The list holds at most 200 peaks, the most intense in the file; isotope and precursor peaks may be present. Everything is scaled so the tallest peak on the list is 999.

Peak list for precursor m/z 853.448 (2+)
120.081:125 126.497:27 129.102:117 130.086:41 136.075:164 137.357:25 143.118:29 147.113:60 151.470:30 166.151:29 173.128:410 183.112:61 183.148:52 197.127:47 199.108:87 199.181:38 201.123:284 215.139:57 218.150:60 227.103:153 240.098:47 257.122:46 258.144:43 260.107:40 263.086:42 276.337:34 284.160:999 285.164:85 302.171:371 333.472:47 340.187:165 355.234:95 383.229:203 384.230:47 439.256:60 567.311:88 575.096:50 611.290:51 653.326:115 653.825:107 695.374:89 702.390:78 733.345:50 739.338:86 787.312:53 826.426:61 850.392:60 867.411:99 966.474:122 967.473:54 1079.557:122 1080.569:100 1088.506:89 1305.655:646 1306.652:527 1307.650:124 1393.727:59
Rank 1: SLTVPELVQQMFDAK (prob. 0.99)
Elemental formula: C76H124N18O24S | Calculated monoisotopic mass: 1704.8757 Da | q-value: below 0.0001 | Organism: Diaphorina citri | Residues whose order the peaks leave open: S1-L2, P5-E6, M11-D13
Fragment annotation:
120.081	imm(F)
129.102	y1-18
130.086	y1-17
147.113	y1
173.128	a2
183.112	b2-18
197.127	internal-VP
199.108	internal-PE-28
201.123	b2
215.139	internal-LT
218.150	y2
227.103	internal-PE
260.107	internal-QM
284.160	b3-18
285.164	b3-18 13C
302.171	b3
340.187	internal-PEL
383.229	b4-18
384.230	b4-18 13C
439.256	internal-VPEL
567.311	internal-PELVQ
611.290	y5
653.326	y11(2+)
653.825	y11(2+) 13C
695.374	internal-PELVQQ
739.338	y6
867.411	y7
966.474	y8
967.473	y8 13C
1079.557	y9
1080.569	y9 13C
1305.655	y11
1306.652	y11 13C
1307.650	y11 13C2

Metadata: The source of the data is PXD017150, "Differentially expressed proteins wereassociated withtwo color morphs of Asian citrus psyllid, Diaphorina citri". The specimen is from Diaphorina citri. The protein sample was treated with trypsin for digestion. Mass spectrometer: Q Exactive.